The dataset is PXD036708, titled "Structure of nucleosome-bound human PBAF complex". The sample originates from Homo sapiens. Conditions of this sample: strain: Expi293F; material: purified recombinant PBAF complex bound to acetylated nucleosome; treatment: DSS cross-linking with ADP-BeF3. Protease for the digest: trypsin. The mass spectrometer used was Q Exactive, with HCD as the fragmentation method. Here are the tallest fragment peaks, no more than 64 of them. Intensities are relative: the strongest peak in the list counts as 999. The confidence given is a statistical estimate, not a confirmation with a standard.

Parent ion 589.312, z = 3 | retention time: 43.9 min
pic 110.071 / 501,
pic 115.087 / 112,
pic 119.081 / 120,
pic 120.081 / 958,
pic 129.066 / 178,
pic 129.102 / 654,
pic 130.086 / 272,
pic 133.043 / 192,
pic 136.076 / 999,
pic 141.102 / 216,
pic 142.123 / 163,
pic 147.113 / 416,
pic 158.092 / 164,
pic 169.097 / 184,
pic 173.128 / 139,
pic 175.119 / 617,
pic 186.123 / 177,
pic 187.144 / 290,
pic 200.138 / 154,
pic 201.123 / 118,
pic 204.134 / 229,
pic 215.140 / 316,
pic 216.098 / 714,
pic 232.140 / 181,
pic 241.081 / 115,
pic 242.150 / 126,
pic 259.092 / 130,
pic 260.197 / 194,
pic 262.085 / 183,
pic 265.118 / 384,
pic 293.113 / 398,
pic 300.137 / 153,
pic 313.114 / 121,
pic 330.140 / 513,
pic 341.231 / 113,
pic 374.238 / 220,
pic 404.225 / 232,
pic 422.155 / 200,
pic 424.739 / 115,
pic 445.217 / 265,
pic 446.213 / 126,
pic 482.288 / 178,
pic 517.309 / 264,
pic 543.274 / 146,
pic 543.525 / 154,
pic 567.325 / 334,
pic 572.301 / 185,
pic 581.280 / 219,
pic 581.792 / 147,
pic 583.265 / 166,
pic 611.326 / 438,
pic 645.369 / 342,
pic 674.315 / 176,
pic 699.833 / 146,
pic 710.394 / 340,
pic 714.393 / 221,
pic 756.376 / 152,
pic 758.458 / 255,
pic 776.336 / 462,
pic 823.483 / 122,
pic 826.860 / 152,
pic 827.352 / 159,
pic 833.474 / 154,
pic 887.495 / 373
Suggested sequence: MK[+57.0215]EEVPTALVEAHVR - 0.35; [+57.0215]-MKEEVPTALVEAHVR - 0.25; M[+57.0215]KEEVPTALVEAHVR - 0.10
Neutral mass: 1764.914 Da
Ion assignments (top candidate):
175.119  y1
482.288  y4
611.326  y5
710.394  y6
823.483  y7
446.213  b3
674.315  b5
158.092  y1-NH3
300.137  b2-NH3
110.071  immonium H